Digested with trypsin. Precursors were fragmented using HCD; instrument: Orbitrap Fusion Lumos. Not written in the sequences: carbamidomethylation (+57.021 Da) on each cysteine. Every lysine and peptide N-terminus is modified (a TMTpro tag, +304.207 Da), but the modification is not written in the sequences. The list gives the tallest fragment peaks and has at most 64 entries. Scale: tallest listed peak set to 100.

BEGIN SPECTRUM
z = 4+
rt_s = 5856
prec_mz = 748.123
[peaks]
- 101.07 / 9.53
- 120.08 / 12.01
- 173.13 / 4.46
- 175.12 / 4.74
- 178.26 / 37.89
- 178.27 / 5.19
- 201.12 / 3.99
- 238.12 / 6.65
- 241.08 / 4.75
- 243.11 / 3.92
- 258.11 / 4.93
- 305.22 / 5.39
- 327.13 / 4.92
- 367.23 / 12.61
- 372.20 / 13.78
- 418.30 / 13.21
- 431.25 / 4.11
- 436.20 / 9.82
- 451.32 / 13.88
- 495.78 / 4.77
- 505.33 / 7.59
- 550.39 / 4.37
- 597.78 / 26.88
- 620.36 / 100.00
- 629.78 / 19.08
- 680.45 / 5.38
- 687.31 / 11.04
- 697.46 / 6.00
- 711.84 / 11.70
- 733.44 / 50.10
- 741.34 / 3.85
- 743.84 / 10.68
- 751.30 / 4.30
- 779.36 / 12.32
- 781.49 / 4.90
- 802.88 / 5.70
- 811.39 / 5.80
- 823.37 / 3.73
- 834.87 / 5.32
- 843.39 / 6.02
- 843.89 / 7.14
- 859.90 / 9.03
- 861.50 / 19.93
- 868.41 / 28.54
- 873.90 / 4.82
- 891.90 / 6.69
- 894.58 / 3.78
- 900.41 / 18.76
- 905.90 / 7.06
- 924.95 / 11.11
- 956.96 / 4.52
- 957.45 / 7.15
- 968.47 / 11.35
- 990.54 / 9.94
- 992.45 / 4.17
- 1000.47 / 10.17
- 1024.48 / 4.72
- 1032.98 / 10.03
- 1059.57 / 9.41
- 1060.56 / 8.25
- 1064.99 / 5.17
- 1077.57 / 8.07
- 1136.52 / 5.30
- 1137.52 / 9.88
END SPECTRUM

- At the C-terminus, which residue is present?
  R = arginine.

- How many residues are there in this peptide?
  Length: 23 residues.

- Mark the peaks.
  175.12 y1 +R, 436.20 y3 +M(ox)N, 751.30 y6 +AED, 629.78 y10^2, 743.84 y12^2 +LD, 779.36 y13^2 +A, 843.39 y14^2 +Q, 900.41 y15^2 +N, 956.96 y16^2 +I, 1000.47 y17^2 +S, 1064.99 y18^2 +E, 418.30 b1 +L, 505.33 b2 +S, 620.36 b3 +D, 733.44 b4 +L, 861.50 b5 +Q, 990.54 b6 +E, 1077.57 b7 +S, 372.20 y3-CH4SO, 687.31 y6-CH4SO, 597.78 y10-CH4SO^2, 711.84 y12-CH4SO^2, 811.39 y14-CH4SO^2, 834.87 y14-NH3^2, 868.41 y15-CH4SO^2, 891.90 y15-NH3^2, 924.95 y16-CH4SO^2, 968.47 y17-CH4SO^2, 1032.98 y18-CH4SO^2, 1059.57 b7-H2O, 1060.56 b7-NH3, 173.13 internal-SI-CO, 201.12 internal-SI, 243.11 internal-NQ, 258.11 internal-QE, 101.07 imm. Q, 305.22 tag ion, 843.89 y14^2 M+1, 957.45 y16^2 M+1

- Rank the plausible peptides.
  LSDLQESINQALDHVRDAEDM(ox)NR
Probability: 99%
Also possible: none in contention

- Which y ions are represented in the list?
  y1, y3, y6, y10, y12, y13, y14, y15, y16, y17 and y18.

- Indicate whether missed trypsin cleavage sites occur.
  It contains 1, located after R16.